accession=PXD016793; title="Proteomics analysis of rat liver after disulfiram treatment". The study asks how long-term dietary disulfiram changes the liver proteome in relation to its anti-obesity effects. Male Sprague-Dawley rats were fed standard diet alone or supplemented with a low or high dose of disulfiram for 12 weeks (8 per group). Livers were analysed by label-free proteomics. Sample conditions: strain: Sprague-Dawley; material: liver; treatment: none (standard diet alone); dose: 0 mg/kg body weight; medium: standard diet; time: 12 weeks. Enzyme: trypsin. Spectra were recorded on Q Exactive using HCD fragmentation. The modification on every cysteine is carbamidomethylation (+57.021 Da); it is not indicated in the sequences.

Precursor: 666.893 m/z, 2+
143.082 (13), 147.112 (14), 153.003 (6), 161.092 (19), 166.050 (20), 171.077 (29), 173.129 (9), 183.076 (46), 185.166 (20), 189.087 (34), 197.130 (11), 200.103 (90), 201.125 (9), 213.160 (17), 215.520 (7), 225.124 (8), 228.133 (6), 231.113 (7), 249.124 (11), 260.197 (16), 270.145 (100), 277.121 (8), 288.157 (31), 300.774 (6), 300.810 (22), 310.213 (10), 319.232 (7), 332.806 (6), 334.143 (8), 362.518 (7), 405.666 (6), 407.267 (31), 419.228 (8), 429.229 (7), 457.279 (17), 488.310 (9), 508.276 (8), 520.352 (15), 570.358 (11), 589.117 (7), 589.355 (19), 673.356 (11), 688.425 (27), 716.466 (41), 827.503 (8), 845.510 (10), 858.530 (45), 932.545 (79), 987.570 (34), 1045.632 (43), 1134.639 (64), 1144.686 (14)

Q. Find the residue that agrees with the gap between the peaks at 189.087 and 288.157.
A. The peaks are 99.070 apart, matching valine (V) with residue mass 99.068.

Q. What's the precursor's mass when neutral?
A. 1331.771 Da, i.e. (m/z − 1.00728) × 2.

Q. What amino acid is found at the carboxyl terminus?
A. The residue is lysine (K).

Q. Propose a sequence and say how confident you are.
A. STVLSEPVLFLK
Assignment confidence: 99%

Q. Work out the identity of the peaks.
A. 270.145 b3-H2O | 932.545 y8 | 1045.632 y9 | 716.466 y6 | 189.087 b2 | 288.157 b3 | 407.267 y3 | 171.077 b2-H2O | 185.166 internal VL-CO | 161.092 a2 | 457.279 internal PVLF | 213.160 internal VL | 260.197 y2 | 520.352 y4 | 147.112 y1 | 1144.686 y10 | 197.130 internal PV | 845.510 y7 | 310.213 internal PVL | 173.129 internal TV-CO | 201.125 internal TV | 827.503 y7-H2O

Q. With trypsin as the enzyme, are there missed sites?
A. No missed sites.